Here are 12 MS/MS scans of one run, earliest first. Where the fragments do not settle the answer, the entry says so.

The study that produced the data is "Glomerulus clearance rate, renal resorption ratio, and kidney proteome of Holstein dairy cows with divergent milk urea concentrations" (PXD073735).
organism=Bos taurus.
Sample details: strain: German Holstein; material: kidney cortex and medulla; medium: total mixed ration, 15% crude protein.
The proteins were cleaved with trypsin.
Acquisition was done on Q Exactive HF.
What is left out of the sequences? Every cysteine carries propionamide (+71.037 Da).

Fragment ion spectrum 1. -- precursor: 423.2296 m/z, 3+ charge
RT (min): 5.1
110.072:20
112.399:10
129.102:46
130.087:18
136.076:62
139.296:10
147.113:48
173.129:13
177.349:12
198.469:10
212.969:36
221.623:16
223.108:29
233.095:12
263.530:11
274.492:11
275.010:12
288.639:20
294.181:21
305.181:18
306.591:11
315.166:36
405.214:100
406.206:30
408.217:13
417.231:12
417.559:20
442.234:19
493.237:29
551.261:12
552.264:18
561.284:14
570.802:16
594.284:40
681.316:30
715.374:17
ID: KPQAQSSVHTGK, strong
Order taken from the database: K1-Q5, S6-V8, T10-G11
Peak assignments: 110.072: H immonium; 129.102: y1-H2O; 130.087: y1-NH3; 147.113: y1; 221.623: y4++; 305.181: y3; 405.214: b8-NH3++; 408.217: b4-NH3; 417.231: precursor-H2O+++; 417.559: precursor-NH3+++; 442.234: y4; 561.284: b11++; 715.374: y7

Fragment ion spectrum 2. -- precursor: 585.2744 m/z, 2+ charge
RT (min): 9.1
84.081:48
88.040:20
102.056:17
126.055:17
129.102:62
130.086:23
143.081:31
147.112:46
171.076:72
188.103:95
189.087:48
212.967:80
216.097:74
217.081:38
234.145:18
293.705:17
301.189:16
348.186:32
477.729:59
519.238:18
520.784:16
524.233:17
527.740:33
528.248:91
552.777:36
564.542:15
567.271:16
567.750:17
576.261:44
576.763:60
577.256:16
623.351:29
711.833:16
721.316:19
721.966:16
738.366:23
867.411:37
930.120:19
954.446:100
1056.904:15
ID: NTSEDKFNSK, very strong
Order taken from the database: K6-F7
Peak assignments: 84.081: K-NH3 immonium; 88.040: D immonium; 102.056: E immonium; 129.102: y1-H2O; 130.086: y1-NH3; 147.112: y1; 171.076: TS-H2O internal; 188.103: a2; 189.087: TS internal; 216.097: b2; 217.081: SE internal; 234.145: y2; 348.186: y3; 477.729: y8++; 528.248: y9++; 576.261: precursor-H2O++; 576.763: precursor-NH3++; 623.351: y5; 738.366: y6; 867.411: y7; 954.446: y8

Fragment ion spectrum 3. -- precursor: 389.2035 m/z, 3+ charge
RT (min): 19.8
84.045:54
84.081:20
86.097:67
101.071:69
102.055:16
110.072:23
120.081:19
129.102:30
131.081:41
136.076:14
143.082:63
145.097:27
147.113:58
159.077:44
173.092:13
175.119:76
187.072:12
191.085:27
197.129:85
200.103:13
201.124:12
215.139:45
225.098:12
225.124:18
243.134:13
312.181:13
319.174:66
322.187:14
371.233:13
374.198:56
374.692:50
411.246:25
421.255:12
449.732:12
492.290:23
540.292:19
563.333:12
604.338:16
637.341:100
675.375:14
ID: ELSAQPEVHR, very strong
Order taken from the database: E1-L2, S3-Q5
Peak assignments: 84.045: E-H2O immonium; 86.097: L/I immonium; 101.071: Q immonium; 102.055: a1; 110.072: H immonium; 131.081: SA-CO internal; 159.077: SA internal; 175.119: y1; 200.103: AQ internal; 201.124: LS internal; 215.139: a2; 225.124: b2-H2O; 243.134: b2; 312.181: y2; 319.174: y5++; 374.198: y6-H2O++; 374.692: y6-NH3++; 411.246: y3; 540.292: y4; 637.341: y5

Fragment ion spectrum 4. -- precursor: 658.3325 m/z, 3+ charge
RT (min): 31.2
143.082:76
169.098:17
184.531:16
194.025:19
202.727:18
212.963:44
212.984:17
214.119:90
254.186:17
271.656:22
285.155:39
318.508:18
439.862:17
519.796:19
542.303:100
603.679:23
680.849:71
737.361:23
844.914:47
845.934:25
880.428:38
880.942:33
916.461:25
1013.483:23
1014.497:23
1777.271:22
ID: AAAAAQEPLHNEEVPAAAGR, strong
Order taken from the database: A5-E7, P8-H10, N11-V14, P15-R20
Peak assignments: 143.082: b2; 169.098: PA internal; 214.119: b3; 271.656: y6++; 285.155: b4; 542.303: y6; 680.849: y13++; 844.914: y16++; 880.428: y17++; 1013.483: y10

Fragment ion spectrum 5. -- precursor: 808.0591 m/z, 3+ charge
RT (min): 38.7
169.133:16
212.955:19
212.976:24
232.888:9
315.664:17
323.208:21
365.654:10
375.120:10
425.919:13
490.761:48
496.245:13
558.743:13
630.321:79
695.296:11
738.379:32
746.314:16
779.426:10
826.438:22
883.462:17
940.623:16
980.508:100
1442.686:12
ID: YGGNVGSQPSPPATEPGPVPSSPSR, weak
Peak assignments: 315.664: y6++; 490.761: y10++; 630.321: y6; 738.379: y15++; 746.314: b8-NH3; 826.438: y8; 883.462: y9; 980.508: y10

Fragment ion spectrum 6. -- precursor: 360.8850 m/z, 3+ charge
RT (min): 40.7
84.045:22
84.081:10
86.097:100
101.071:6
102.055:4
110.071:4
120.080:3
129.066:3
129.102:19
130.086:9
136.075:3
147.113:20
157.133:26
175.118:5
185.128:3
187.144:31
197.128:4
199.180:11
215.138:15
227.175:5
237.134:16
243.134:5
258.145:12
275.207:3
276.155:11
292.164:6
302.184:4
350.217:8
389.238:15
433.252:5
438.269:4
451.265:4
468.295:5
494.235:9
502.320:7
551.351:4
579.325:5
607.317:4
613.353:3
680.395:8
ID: VHLTQLLEK, very strong
Order taken from the database: V1-H2
Peak assignments: 84.045: E-H2O immonium; 84.081: K-NH3 immonium; 86.097: L/I immonium; 101.071: Q immonium; 102.055: E immonium; 110.071: H immonium; 129.102: y1-H2O; 130.086: y1-NH3; 147.113: y1; 187.144: LT-CO internal; 197.128: LT-H2O internal; 199.180: LL-CO internal; 215.138: LT internal; 227.175: LL internal; 237.134: b2; 243.134: LE internal; 258.145: y2-H2O; 276.155: y2; 350.217: b3; 389.238: y3; 433.252: b4-H2O; 451.265: b4; 502.320: y4; 579.325: b5; 613.353: y5-NH3

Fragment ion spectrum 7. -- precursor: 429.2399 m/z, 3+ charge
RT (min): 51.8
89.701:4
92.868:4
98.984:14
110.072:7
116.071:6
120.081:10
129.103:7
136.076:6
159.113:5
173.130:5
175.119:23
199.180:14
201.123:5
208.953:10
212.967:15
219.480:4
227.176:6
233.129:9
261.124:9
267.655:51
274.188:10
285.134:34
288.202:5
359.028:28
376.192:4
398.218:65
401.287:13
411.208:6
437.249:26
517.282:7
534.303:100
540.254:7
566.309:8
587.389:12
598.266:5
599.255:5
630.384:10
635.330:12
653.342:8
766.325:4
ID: FHIPASVPYVR, very strong
Order taken from the database: F1-H2, P4-A5
Peak assignments: 110.072: H immonium; 120.081: F immonium; 136.076: Y immonium; 175.119: y1; 233.129: PY-CO internal; 261.124: PY internal; 267.655: y4++; 274.188: y2; 285.134: b2; 398.218: b3; 437.249: y3; 517.282: y4-NH3; 534.303: y4; 566.309: b5; 635.330: b6-H2O; 653.342: b6

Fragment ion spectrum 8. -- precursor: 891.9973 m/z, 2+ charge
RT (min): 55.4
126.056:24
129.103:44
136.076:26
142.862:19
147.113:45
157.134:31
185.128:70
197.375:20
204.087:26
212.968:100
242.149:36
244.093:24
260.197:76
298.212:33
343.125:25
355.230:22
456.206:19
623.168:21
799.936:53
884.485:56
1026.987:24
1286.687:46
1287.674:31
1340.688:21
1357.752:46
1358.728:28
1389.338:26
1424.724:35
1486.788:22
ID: ALLQAGSSRPWQEVLK, strong
Order taken from the database: A1-L2, Q4-A5, G6-E13
Peak assignments: 129.103: y1-H2O; 147.113: y1; 157.134: a2; 185.128: b2; 242.149: LQ internal; 260.197: y2; 298.212: b3; 799.936: y14++; 1286.687: y11; 1340.688: y12-NH3; 1424.724: b13

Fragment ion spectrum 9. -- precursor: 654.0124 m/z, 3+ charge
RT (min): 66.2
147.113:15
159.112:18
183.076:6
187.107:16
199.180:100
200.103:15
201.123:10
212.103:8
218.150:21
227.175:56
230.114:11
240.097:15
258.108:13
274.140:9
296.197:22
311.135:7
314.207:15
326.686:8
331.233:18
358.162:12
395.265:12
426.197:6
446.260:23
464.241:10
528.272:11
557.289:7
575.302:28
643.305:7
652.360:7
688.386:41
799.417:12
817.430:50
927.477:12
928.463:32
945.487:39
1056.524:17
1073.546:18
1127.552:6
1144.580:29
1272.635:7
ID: ILSVSSTQAQQELEDLAK, very strong
Order taken from the database: V4-T7
Peak assignments: 147.113: y1; 159.112: SV-CO internal; 187.107: SV internal; 199.180: a2; 200.103: QA internal; 201.123: y2-NH3; 212.103: TQ-H2O internal; 218.150: y2; 227.175: b2; 230.114: TQ internal; 240.097: QE-H2O internal; 258.108: QE internal; 274.140: SVS internal; 296.197: b3-H2O; 314.207: b3; 331.233: y3; 358.162: LED internal; 395.265: b4-H2O; 446.260: y4; 464.241: y8-H2O++; 528.272: y9-H2O++; 557.289: y5-H2O; 575.302: y5; 688.386: b7; 799.417: b8-NH3; 817.430: y7; 927.477: y8-H2O; 928.463: y8-NH3; 945.487: y8; 1056.524: y9-NH3; 1073.546: y9; 1127.552: y10-NH3; 1144.580: y10; 1272.635: b12

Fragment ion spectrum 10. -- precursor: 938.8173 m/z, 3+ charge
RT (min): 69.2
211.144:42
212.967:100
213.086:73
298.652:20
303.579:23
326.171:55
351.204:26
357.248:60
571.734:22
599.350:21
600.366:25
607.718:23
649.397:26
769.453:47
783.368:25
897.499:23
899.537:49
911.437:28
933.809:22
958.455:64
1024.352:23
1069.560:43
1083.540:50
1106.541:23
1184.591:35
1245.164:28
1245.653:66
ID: LPDPLILHPGPVYAM[Oxidation]DGDQGINQPIK, strong
Order taken from the database: L1-P2, P4-I6, L7-H8, P9-V12, Y13-M15, G17-D18, G20-I21, N22-Q23, P24-K26
Peak assignments: 211.144: b2; 213.086: PD internal; 326.171: b3; 351.204: PGPV internal; 357.248: y3; 599.350: y5; 649.397: b6; 769.453: y7; 783.368: y14++; 897.499: y8; 899.537: b8; 958.455: y18++; 1069.560: y10; 1083.540: y20++; 1184.591: y11; 1245.164: y23++

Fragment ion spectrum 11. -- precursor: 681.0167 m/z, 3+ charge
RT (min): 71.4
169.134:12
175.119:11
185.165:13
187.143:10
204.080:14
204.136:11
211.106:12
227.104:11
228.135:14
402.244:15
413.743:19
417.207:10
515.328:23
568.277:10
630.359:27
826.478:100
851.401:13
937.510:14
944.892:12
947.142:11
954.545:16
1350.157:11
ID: GCTGDLLEVQQPVDLGGLR, strong
Order taken from the database: G1-Q10, P12-V13, G16-L18
Peak assignments: 175.119: y1; 204.080: a2; 228.135: VQ internal; 402.244: y4; 413.743: y8++; 515.328: y5; 630.359: y6; 826.478: y8; 937.510: y9-NH3; 954.545: y9

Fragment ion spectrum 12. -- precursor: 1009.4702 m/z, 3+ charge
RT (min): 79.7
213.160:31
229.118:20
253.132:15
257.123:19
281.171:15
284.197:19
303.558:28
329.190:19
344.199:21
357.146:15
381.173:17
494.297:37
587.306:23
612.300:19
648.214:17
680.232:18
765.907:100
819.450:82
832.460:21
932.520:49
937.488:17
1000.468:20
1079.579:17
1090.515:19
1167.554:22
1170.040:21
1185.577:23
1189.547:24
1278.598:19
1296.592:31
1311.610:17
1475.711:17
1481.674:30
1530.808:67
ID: IVM[Oxidation]VGDGATDM[Oxidation]EACPPADAFIGFGGNVIR, weak
Peak assignments: 213.160: b2; 765.907: y15++; 819.450: y8; 932.520: y9; 1170.040: y22++; 1189.547: y23-H2O++; 1530.808: y15